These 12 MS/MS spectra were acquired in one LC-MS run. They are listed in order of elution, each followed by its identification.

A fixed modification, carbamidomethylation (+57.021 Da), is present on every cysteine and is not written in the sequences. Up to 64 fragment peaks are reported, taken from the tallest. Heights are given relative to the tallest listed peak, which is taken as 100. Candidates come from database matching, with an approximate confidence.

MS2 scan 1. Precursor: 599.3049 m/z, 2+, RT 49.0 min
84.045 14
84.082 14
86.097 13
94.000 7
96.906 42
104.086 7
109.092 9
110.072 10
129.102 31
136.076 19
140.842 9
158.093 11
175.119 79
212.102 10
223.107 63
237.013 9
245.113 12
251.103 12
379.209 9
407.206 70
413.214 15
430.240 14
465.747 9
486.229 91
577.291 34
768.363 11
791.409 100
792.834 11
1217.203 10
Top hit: SYRPYTPGTR (confidence 0.90)
Modifications: none
Theoretical neutral mass: 1196.5938 Da
Precursor mass error: +1.2 ppm
Bond coverage: 4 of 9
Stretches of unproven order: S1-Y2, P4-T6, P7-T9
Peaks accounted for:
175.12: y1
430.24: y4
791.41: y7
251.10: b2
407.21: b3
768.36: b6
158.09: y1-NH3
413.21: y4-NH3
465.75: y8-NH3^2+
223.11: a2
379.21: a3
136.08: Y immonium

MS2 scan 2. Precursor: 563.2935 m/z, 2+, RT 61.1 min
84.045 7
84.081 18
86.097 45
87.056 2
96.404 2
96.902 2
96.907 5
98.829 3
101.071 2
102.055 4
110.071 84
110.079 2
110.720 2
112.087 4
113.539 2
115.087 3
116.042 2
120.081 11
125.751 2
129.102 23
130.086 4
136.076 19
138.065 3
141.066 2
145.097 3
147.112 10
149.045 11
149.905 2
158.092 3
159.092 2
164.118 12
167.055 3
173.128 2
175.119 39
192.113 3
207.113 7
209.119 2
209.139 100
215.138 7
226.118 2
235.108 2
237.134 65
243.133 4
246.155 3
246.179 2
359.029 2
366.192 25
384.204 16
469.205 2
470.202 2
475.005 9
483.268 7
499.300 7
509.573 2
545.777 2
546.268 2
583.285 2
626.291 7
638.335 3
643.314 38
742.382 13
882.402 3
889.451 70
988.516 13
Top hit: HVFVPQAGDR (confidence 0.99)
Modifications: none
Theoretical neutral mass: 1124.5727 Da
Precursor mass error: -0.2 ppm
Bond coverage: 6 of 9
Stretches of unproven order: Q6-D9
Peaks accounted for:
175.12: y1
546.27: y5
643.31: y6
742.38: y7
889.45: y8
988.52: y9
237.13: b2
384.20: b3
483.27: b4
158.09: y1-NH3
626.29: y6-NH3
366.19: b3-H2O
209.14: a2
226.12: internal PQ
469.21: internal PQAGD
84.05: Q-NH3 immonium
101.07: Q immonium
110.07: H immonium
112.09: R-NH3 immonium
120.08: F immonium

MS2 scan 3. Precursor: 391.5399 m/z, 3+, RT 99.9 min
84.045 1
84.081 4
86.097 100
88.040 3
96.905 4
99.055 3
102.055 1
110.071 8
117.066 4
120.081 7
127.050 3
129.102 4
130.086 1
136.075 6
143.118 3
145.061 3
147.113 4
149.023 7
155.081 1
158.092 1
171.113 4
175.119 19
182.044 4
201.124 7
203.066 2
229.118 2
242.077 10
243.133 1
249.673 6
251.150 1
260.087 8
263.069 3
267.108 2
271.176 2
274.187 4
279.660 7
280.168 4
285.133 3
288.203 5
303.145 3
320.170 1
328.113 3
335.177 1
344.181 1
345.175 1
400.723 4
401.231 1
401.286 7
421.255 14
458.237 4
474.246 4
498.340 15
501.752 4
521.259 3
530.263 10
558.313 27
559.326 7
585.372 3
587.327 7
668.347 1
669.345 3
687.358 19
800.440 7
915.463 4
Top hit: IGSDLEHFVR (confidence 0.99)
Modifications: none
Theoretical neutral mass: 1171.5986 Da
Precursor mass error: -0.6 ppm
Bond coverage: 9 of 9
Stretches of unproven order: none
Peaks accounted for:
175.12: y1
274.19: y2
421.26: y3
558.31: y4
279.66: y4^2+
687.36: y5
344.18: y5^2+
800.44: y6
400.72: y6^2+
915.46: y7
458.24: y7^2+
501.75: y8^2+
530.26: y9^2+
171.11: b2
158.09: y1-NH3
669.35: y5-H2O
335.18: y5-H2O^2+
521.26: y9-H2O^2+
143.12: a2
117.07: internal GS-CO
127.05: internal GS-H2O
145.06: internal GS
201.12: internal DL-CO
203.07: internal SD
229.12: internal DL
242.08: internal GSD-H2O
243.13: internal LE
260.09: internal GSD
267.11: internal EH
285.13: internal HF
84.05: E-H2O immonium
86.10: L/I immonium
88.04: D immonium
102.06: E immonium
110.07: H immonium
120.08: F immonium

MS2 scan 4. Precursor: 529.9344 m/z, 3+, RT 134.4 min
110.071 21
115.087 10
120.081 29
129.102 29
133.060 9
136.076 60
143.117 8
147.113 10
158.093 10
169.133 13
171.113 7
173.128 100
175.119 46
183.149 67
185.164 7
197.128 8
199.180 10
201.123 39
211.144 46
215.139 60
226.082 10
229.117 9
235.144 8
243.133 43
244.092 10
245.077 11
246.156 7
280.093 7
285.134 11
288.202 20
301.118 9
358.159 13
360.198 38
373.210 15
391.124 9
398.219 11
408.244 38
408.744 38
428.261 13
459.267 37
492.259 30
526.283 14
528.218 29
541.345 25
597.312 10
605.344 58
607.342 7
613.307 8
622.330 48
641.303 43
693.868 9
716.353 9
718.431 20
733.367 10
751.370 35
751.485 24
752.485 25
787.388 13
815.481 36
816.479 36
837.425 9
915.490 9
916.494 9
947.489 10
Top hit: DQFHIPVEYVNAR (confidence 0.99)
Modifications: none
Theoretical neutral mass: 1586.7841 Da
Precursor mass error: -1.7 ppm
Bond coverage: 9 of 12
Stretches of unproven order: D1-Q2, F3-H4, P6-V7
Peaks accounted for:
175.12: y1
246.16: y2
360.20: y3
459.27: y4
622.33: y5
751.37: y6
947.49: y8
244.09: b2
528.22: b4
641.30: b5
837.43: b7
158.09: y1-NH3
733.37: y6-H2O
226.08: b2-H2O
613.31: a5
398.22: internal FHI
110.07: H immonium
120.08: F immonium
136.08: Y immonium

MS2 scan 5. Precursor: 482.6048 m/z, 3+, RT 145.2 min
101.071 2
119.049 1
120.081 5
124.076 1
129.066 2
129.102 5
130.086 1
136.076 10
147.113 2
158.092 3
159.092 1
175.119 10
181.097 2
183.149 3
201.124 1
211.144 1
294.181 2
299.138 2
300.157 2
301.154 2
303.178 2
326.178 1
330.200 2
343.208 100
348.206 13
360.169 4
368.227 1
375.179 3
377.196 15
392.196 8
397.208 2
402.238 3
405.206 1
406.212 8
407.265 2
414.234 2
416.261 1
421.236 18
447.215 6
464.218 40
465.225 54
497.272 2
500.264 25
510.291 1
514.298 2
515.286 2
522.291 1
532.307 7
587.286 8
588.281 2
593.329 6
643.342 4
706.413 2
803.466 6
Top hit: KLGDTQPLADLFK (confidence 0.90)
Modifications: none
Theoretical neutral mass: 1444.7926 Da
Precursor mass error: -0.0 ppm
Bond coverage: 9 of 12
Stretches of unproven order: K1-D4
Peaks accounted for:
147.11: y1
294.18: y2
407.27: y3
522.29: y4
593.33: y5
706.41: y6
803.47: y7
402.24: y7^2+
414.23: b4
515.29: b5
643.34: b6
129.10: y1-H2O
130.09: y1-NH3
397.21: b4-NH3
497.27: b5-H2O
101.07: Q immonium
120.08: F immonium

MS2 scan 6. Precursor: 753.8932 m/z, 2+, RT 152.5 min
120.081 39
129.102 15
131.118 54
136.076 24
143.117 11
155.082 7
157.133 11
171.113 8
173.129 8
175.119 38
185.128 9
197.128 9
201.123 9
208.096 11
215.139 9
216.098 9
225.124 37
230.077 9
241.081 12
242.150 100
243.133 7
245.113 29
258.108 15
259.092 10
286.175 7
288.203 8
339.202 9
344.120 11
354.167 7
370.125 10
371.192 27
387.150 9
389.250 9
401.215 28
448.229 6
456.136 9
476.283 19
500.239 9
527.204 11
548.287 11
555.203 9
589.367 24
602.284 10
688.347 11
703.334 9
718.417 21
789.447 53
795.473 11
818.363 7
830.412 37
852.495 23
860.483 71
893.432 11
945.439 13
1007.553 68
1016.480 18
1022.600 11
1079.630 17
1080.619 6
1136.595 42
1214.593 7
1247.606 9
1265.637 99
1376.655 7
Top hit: LQEEFAAELSTLR (confidence 0.99)
Modifications: none
Theoretical neutral mass: 1505.7726 Da
Precursor mass error: -0.5 ppm
Bond coverage: 11 of 12
Stretches of unproven order: L1-Q2
Peaks accounted for:
175.12: y1
288.20: y2
389.25: y3
476.28: y4
589.37: y5
718.42: y6
789.45: y7
860.48: y8
1007.55: y9
1136.60: y10
1265.64: y11
242.15: b2
371.19: b3
500.24: b4
688.35: y12-H2O^2+
225.12: b2-NH3
354.17: b3-NH3
173.13: internal LS-CO
197.13: internal TL-H2O
201.12: internal LS
215.14: internal TL
241.08: internal EE-H2O
243.13: internal EL
258.11: internal QE
259.09: internal EE
387.15: internal QEE
120.08: F immonium

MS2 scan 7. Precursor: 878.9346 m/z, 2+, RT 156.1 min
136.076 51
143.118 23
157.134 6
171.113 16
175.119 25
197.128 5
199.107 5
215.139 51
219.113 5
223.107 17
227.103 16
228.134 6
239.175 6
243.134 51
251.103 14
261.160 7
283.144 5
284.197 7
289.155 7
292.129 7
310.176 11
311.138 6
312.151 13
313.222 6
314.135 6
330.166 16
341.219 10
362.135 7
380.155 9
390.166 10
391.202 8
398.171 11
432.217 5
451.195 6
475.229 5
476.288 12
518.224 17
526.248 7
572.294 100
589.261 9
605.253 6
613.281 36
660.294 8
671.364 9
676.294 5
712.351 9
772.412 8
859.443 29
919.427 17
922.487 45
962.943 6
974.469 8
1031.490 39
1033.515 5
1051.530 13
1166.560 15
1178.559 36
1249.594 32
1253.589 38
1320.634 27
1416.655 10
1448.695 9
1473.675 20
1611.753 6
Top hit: GILGYSDEPLVSTDYK (confidence 0.99)
Modifications: none
Theoretical neutral mass: 1755.8567 Da
Precursor mass error: -1.2 ppm
Bond coverage: 11 of 15
Stretches of unproven order: G1-I2, P9-L10, T13-D14, Y15-K16
Peaks accounted for:
310.18: y2
526.25: y4
613.28: y5
712.35: y6
922.49: y8
1051.53: y9
1166.56: y10
1253.59: y11
1416.66: y12
1473.68: y13
171.11: b2
284.20: b3
341.22: b4
1033.52: y9-H2O
143.12: a2
313.22: a4
136.08: Y immonium

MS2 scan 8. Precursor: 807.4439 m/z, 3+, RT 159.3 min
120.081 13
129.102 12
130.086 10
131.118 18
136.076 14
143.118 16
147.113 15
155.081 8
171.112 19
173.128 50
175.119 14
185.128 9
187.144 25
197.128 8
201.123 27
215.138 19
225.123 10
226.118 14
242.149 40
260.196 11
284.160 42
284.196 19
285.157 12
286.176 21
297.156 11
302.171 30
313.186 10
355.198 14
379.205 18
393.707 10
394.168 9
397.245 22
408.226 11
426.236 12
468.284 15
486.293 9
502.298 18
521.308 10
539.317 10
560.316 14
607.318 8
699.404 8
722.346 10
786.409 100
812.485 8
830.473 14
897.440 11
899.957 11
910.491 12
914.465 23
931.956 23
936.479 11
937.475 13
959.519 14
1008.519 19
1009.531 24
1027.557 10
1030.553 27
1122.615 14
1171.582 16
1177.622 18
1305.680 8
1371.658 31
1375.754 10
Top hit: AVIVTDSSHVILSAIQPETVANR (confidence 0.90)
Modifications: none
Theoretical neutral mass: 2419.3071 Da
Precursor mass error: +1.1 ppm
Bond coverage: 9 of 22
Stretches of unproven order: A1-V2, V4-V10, L12-A14, P17-E18, T19-N22
Peaks accounted for:
175.12: y1
560.32: y5
786.41: y7
393.71: y7^2+
914.47: y8
1027.56: y9
171.11: b2
284.20: b3
1009.53: b10
1122.62: b11
897.44: y8-NH3
1375.75: b14-H2O
143.12: a2
285.16: internal VAN
313.19: internal AIQ

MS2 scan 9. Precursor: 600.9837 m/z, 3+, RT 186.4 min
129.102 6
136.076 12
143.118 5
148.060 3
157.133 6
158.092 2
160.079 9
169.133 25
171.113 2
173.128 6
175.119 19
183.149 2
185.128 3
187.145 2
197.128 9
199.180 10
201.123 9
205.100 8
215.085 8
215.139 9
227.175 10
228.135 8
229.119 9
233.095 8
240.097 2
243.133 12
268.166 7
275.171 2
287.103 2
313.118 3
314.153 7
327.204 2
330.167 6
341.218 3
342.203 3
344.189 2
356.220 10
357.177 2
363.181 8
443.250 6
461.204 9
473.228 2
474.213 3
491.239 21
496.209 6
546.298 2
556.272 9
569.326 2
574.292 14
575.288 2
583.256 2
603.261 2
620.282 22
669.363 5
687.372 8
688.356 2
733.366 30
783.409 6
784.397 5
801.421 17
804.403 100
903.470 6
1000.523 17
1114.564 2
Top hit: MTVELINPVAIEQGMR (confidence 0.99)
Modifications: none
Theoretical neutral mass: 1799.9274 Da
Precursor mass error: +1.1 ppm
Bond coverage: 12 of 15
Stretches of unproven order: M1-T2, V3-E4, G14-M15
Peaks accounted for:
175.12: y1
363.18: y3
491.24: y4
620.28: y5
733.37: y6
804.40: y7
903.47: y8
1000.52: y9
1114.56: y10
233.10: b2
461.20: b4
574.29: b5
687.37: b6
801.42: b7
158.09: y1-NH3
473.23: y4-H2O
474.21: y4-NH3
603.26: y5-NH3
215.09: b2-H2O
314.15: b3-H2O
669.36: b6-H2O
783.41: b7-H2O
784.40: b7-NH3
205.10: a2
546.30: a5
143.12: internal VA-CO
157.13: internal AI-CO
169.13: internal PV-CO
171.11: internal VA
173.13: internal TV-CO
185.13: internal AI
197.13: internal PV
199.18: internal LI-CO
201.12: internal TV
215.14: internal EL-CO
227.18: internal LI
228.14: internal IN
229.12: internal VE
243.13: internal EL
268.17: internal PVA
330.17: internal TVE
341.22: internal LIN
342.20: internal VEL
356.22: internal ELI
443.25: internal TVEL

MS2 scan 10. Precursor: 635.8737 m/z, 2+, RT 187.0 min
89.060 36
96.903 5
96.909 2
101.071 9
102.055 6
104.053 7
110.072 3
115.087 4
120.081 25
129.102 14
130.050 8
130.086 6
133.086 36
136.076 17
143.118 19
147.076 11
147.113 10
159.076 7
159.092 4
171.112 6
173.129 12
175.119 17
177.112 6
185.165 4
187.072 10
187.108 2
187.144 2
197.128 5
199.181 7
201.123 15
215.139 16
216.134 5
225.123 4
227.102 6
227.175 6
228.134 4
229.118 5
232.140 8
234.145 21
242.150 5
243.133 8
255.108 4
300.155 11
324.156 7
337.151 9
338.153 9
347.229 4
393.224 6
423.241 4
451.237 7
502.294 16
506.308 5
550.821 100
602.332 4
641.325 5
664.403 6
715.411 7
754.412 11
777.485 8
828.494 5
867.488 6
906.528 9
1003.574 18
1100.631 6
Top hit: GLPPELGFLISK (confidence 0.99)
Modifications: none
Theoretical neutral mass: 1269.7333 Da
Precursor mass error: -0.3 ppm
Bond coverage: 8 of 11
Stretches of unproven order: G1-L2, G7-L9
Peaks accounted for:
147.11: y1
234.15: y2
347.23: y3
664.40: y6
777.49: y7
906.53: y8
1003.57: y9
502.29: y9^2+
1100.63: y10
550.82: y10^2+
171.11: b2
129.10: y1-H2O
130.09: y1-NH3
216.13: y2-H2O
143.12: a2
300.16: internal ELG
324.16: internal PPE
641.33: internal PPELGF
102.06: E immonium
120.08: F immonium

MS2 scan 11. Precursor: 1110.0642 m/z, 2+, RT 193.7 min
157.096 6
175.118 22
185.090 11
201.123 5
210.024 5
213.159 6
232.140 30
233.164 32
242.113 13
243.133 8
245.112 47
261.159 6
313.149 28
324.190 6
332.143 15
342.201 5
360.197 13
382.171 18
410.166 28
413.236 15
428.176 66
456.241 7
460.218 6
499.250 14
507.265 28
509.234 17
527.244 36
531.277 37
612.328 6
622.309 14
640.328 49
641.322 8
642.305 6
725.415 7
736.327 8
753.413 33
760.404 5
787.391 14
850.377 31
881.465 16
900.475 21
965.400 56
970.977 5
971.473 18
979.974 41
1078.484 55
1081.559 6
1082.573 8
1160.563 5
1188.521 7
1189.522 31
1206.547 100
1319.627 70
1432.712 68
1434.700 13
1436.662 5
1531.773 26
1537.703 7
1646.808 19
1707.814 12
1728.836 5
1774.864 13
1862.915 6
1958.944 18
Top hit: FIPSGADVLIQLDNNDFQGR (confidence 0.90)
Modifications: none
Theoretical neutral mass: 2218.1018 Da
Precursor mass error: +5.4 ppm
Bond coverage: 15 of 19
Stretches of unproven order: F1-I2, P3-S4, G5-A6, N15-D16
Peaks accounted for:
175.12: y1
232.14: y2
360.20: y3
507.27: y4
736.33: y6
850.38: y7
965.40: y8
1078.48: y9
1206.55: y10
1319.63: y11
1432.71: y12
1531.77: y13
1646.81: y14
1774.86: y16
1958.94: y18
979.97: y18^2+
261.16: b2
787.39: b8
900.48: b9
1188.52: y10-H2O
1189.52: y10-NH3
970.98: y18-H2O^2+
971.47: y18-NH3^2+
233.16: a2
157.10: internal PS-CO
185.09: internal PS
213.16: internal VL
242.11: internal PSG
313.15: internal PSGA
428.18: internal PSGAD
527.24: internal PSGADV

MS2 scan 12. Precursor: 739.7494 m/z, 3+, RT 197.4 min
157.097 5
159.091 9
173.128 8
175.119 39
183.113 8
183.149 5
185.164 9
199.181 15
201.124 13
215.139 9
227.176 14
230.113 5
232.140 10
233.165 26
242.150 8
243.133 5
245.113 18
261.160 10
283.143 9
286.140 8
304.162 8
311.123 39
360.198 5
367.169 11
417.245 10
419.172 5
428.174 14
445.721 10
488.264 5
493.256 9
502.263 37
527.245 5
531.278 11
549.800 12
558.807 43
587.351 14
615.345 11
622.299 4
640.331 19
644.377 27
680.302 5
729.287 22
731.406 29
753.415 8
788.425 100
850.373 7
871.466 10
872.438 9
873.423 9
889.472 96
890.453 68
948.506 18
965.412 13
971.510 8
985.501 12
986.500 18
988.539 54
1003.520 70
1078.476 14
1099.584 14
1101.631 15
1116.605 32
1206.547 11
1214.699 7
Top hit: QTHPDTPLILLVTGSGGLLER (confidence 0.99)
Modifications: none
Theoretical neutral mass: 2216.2165 Da
Precursor mass error: +4.5 ppm
Bond coverage: 15 of 20
Stretches of unproven order: Q1-T2, P4-T6, P7-L8, G17-L18
Peaks accounted for:
175.12: y1
304.16: y2
417.25: y3
587.35: y5
644.38: y6
731.41: y7
788.43: y8
889.47: y9
988.54: y10
1101.63: y11
1214.70: y12
230.11: b2
367.17: b3
680.30: b6
445.72: b8^2+
1003.52: b9
502.26: b9^2+
1116.61: b10
558.81: b10^2+
615.35: b11^2+
871.47: y9-H2O
971.51: y10-NH3
985.50: b9-H2O
986.50: b9-NH3
493.26: b9-H2O^2+
1099.58: b10-NH3
549.80: b10-H2O^2+
173.13: internal VT-CO
183.11: internal VT-H2O
199.18: internal LI-CO
201.12: internal VT
215.14: internal LE-CO
227.18: internal LI
243.13: internal LE

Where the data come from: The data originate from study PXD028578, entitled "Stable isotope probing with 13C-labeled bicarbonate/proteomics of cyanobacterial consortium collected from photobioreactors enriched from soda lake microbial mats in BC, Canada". Species of origin: Phormidium sp. OSCR. Sample details: material: cell pellet; treatment: 13C-bicarbonate (2% 13C); setting: stirred photobioreactor, 16:8 h light:dark. The sample was digested using trypsin. Mass spectrometer: Q Exactive. Fragmentation method: HCD.